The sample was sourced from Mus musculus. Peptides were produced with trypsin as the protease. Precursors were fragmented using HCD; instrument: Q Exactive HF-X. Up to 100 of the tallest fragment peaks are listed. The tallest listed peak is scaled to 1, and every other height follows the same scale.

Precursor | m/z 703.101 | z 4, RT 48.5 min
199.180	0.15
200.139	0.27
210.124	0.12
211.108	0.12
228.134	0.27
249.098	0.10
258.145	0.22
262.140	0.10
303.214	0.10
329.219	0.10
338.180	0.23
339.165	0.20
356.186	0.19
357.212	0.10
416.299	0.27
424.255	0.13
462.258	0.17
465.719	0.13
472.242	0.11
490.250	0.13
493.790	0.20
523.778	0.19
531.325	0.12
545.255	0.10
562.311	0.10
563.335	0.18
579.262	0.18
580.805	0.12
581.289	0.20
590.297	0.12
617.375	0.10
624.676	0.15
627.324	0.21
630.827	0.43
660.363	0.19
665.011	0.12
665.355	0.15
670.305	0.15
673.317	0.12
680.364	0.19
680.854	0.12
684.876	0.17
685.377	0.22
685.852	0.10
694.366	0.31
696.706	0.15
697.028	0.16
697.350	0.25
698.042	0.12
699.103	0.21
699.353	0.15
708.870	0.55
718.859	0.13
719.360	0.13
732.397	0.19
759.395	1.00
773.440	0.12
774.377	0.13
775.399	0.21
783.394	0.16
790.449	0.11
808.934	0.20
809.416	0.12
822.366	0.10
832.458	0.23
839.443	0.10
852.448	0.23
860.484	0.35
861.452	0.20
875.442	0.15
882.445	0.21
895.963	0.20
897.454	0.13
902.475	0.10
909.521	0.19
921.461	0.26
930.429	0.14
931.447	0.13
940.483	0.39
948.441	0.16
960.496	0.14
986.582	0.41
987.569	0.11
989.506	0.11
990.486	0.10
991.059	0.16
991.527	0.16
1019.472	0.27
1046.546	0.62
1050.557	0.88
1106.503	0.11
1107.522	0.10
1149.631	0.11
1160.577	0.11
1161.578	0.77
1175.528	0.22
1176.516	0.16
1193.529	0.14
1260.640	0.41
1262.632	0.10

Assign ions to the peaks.
y2 (303.214) | y3 (416.299) | y4 (531.325) | y5 (660.363) | y6 (773.440) | y7 (860.484) | y9 (1046.546) | y9 2+ (523.778) | y10 (1161.578) | y10 2+ (581.289) | y11 (1260.640) | y11 2+ (630.827) | y12 2+ (680.364) | y13 2+ (708.870) | y14 2+ (759.395) | y15 2+ (808.934) | y16 2+ (852.448) | y17 2+ (895.963) | y25 3+ (875.442) | b6 (673.317) | b7 (774.377) | b9 (948.441) | b10 (1019.472) | b11 (1106.503) | b12 (1193.529) | y3-NH3 2+ (200.139) | b9-H2O (930.429) | b9-H2O 2+ (465.719) | b11-NH3 2+ (545.255) | b12-H2O (1175.528) | b12-NH3 (1176.516) | internal-VTG (258.145) | internal-VTGV (357.212)

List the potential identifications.
NATTRETSSASSVTGVVN(deam)GESLEDIRK - confident, 99%

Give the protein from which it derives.
Protein HIRA (Hira, Q61666), residues 417 to 443.

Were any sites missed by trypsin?
The enzyme failed to cut after R5 and R26, giving a count of 2.